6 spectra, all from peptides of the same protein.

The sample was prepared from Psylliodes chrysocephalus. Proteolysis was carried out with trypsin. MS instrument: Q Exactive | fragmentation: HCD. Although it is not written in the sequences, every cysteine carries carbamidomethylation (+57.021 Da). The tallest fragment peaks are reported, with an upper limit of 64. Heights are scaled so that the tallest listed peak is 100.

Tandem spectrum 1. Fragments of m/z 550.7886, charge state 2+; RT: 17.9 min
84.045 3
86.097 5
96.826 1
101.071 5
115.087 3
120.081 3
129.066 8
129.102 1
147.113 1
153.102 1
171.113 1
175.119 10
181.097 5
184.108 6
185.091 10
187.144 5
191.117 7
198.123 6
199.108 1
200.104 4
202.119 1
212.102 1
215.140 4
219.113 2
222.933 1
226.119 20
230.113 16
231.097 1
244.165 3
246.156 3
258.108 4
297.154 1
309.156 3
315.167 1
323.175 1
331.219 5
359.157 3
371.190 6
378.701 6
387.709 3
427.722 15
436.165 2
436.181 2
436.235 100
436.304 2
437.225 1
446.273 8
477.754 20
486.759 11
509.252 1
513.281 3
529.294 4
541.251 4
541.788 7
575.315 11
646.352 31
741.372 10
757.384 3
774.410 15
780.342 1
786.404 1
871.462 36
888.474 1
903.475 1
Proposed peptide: GATPQAESLAR, probability 99%
What each peak is: 84.05: E-H2O immonium; 86.10: L/I immonium; 101.07: a2; 129.07: b2; 171.11: TP-CO internal; 175.12: y1; 181.10: TP-H2O internal; 198.12: PQ-CO internal; 199.11: TP internal; 200.10: QA internal; 202.12: a3; 212.10: b3-H2O; 226.12: PQ internal; 230.11: b3; 246.16: y2; 297.15: PQA internal; 309.16: b4-H2O; 315.17: y6-NH3^2+; 378.70: y7-H2O^2+; 387.71: y7^2+; 427.72: y8-NH3^2+; 436.24: y8^2+; 446.27: y4; 477.75: y9-H2O^2+; 486.76: y9^2+; 541.79: precursor-H2O^2+; 575.32: y5; 646.35: y6; 757.38: y7-NH3; 774.41: y7; 871.46: y8

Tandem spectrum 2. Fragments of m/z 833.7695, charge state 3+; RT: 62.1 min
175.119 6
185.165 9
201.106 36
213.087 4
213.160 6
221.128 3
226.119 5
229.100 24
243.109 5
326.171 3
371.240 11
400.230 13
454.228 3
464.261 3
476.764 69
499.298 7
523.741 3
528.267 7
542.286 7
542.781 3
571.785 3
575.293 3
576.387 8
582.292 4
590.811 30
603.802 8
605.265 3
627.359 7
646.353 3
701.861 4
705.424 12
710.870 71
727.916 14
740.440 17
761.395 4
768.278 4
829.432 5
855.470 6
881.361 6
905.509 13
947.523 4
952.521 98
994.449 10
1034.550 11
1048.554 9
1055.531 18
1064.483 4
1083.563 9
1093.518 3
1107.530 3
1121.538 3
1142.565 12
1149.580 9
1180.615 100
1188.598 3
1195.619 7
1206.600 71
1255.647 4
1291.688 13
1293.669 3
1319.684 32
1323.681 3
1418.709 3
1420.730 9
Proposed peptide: LVILHEEAEDGIPMPDLQQPVR, probability 99%
What each peak is: 175.12: y1; 185.17: a2; 201.11: PM-CO internal; 213.09: PD internal; 213.16: b2; 226.12: QP internal; 229.10: PM internal; 326.17: PDL internal; 371.24: y3; 454.23: PDLQ internal; 476.76: y8^2+; 499.30: y4; 542.29: y9^2+; 575.29: b10^2+; 576.39: b5; 582.29: y10-NH3^2+; 590.81: y10^2+; 603.80: b11^2+; 627.36: y5; 705.42: b6; 740.44: y6; 855.47: y7; 905.51: b8; 952.52: y8; 1034.55: b9; 1083.56: y9; 1149.58: b10; 1180.62: y10; 1188.60: b11-H2O; 1206.60: b11; 1291.69: a12; 1319.68: b12

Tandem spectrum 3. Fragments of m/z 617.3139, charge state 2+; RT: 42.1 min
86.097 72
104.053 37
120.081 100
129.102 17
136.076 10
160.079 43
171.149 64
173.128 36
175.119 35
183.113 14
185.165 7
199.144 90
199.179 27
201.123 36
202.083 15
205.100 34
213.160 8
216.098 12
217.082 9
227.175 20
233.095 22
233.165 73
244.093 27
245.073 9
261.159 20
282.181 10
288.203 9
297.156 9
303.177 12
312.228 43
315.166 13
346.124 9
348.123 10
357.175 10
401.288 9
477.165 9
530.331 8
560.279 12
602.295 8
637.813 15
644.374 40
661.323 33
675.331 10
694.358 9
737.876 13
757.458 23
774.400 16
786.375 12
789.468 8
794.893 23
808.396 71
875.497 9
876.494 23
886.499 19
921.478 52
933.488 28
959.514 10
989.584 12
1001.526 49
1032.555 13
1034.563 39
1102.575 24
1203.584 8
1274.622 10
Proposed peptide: MTDEINEIIR, probability 99%
What each peak is: 86.10: L/I immonium; 104.05: M immonium; 175.12: y1; 205.10: a2; 233.10: b2; 288.20: y2; 346.12: TDE internal; 348.12: b3; 357.18: EIN internal; 401.29: y3; 477.17: b4; 530.33: y4; 644.37: y5; 757.46: y6; 886.50: y7; 1001.53: y8; 1102.58: y9
Likely co-fragmented peptide: VVILFTQEQR (2+), giving 199.14: b2; 303.18: y2; 312.23: b3; 560.28: y4; 661.32: y5; 808.40: y6; 921.48: y7; 1034.56: y8

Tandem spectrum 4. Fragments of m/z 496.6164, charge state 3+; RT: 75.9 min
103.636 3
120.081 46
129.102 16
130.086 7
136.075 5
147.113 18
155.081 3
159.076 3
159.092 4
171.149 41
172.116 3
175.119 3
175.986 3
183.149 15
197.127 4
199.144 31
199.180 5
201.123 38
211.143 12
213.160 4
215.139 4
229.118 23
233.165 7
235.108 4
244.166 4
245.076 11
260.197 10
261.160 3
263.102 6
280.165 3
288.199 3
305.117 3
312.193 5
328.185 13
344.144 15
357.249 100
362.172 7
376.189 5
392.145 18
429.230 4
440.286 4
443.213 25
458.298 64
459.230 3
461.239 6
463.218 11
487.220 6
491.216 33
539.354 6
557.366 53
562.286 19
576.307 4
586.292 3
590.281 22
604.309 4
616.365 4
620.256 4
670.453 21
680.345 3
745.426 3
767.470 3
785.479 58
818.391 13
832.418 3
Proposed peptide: VVEDFIDIVTPLK, probability 99%
What each peak is: 120.08: F immonium; 129.10: y1-H2O; 130.09: y1-NH3; 147.11: y1; 171.15: a2; 183.15: PL-CO internal; 199.14: b2; 201.12: VT internal; 211.14: PL internal; 213.16: IV internal; 229.12: VE internal; 233.17: FI-CO internal; 235.11: DF-CO internal; 245.08: ED internal; 260.20: y2; 261.16: FI internal; 263.10: DF internal; 312.19: TPL internal; 328.19: b3; 344.14: VED internal; 357.25: y3; 376.19: DFI internal; 392.15: EDF internal; 440.29: y4-H2O; 443.21: b4; 458.30: y4; 491.22: VEDF internal; 539.35: y5-H2O; 557.37: y5; 562.29: a5; 590.28: b5; 670.45: y6; 767.47: y7-H2O; 785.48: y7; 818.39: b7

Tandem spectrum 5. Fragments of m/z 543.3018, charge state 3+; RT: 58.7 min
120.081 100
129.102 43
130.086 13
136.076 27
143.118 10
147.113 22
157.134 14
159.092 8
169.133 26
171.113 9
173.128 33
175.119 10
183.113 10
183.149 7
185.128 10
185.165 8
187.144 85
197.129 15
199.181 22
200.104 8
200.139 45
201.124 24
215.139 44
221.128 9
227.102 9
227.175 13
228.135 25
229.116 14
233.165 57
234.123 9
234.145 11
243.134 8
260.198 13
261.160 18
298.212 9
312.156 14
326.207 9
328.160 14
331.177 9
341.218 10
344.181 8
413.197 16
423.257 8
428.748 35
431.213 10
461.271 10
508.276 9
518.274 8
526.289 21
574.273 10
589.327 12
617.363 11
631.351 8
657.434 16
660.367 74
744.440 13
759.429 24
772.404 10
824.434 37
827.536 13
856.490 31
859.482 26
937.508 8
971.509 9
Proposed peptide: TIESILDPVAQQVSK, probability 99%
What each peak is: 129.10: y1-H2O; 130.09: y1-NH3; 147.11: y1; 187.14: a2; 197.13: b2-H2O; 215.14: b2; 234.15: y2; 312.16: DPV internal; 328.16: AQQ internal; 344.18: b3; 413.20: b4-H2O; 428.75: y8^2+; 431.21: b4; 461.27: y4; 526.29: b5-H2O; 589.33: y5; 660.37: y6; 759.43: y7; 772.40: b7; 856.49: y8; 971.51: y9

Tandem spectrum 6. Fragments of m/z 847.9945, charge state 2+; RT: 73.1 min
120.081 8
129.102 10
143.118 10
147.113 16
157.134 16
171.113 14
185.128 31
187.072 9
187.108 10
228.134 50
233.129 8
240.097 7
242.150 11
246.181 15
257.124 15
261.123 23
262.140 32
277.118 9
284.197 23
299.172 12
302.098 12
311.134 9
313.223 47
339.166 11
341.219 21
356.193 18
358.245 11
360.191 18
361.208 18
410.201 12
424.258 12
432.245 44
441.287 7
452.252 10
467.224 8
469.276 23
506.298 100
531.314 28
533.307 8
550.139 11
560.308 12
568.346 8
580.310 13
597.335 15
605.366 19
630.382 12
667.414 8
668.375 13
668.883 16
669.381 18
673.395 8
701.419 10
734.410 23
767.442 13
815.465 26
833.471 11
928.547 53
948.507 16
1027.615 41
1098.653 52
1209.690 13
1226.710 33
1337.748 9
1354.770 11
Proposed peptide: LGGLQQAVLNAVVAVDK, probability 99%
What each peak is: 129.10: y1-H2O; 143.12: a2; 147.11: y1; 171.11: b2; 228.13: b3; 242.15: LQ internal; 257.12: QQ internal; 262.14: y2; 284.20: AVL internal; 299.17: GLQ internal; 313.22: a4; 341.22: b4; 356.19: GGLQ internal; 361.21: y3; 432.25: y4; 452.25: b5-NH3; 469.28: b5; 531.31: y5; 580.31: b6-NH3; 597.34: b6; 630.38: y6; 668.38: b7; 668.88: y13-H2O^2+; 669.38: y13-NH3^2+; 701.42: y7; 767.44: b8; 815.47: y8; 928.55: y9; 1027.62: y10; 1098.65: y11; 1209.69: y12-NH3; 1226.71: y12; 1337.75: y13-NH3; 1354.77: y13

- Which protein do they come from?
  Vinculin (PSYICH_LOCUS3225, A0A9P0G8R2).

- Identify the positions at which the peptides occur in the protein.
  TIESILDPVAQQVSK (8-22), LVILHEEAEDGIPMPDLQQPVR (23-44), MTDEINEIIR (236-245), GATPQAESLAR (343-353), LGGLQQAVLNAVVAVDK (359-375), VVEDFIDIVTPLK (487-499).

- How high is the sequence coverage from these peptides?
  Coverage = 88/1021 residues = 9%.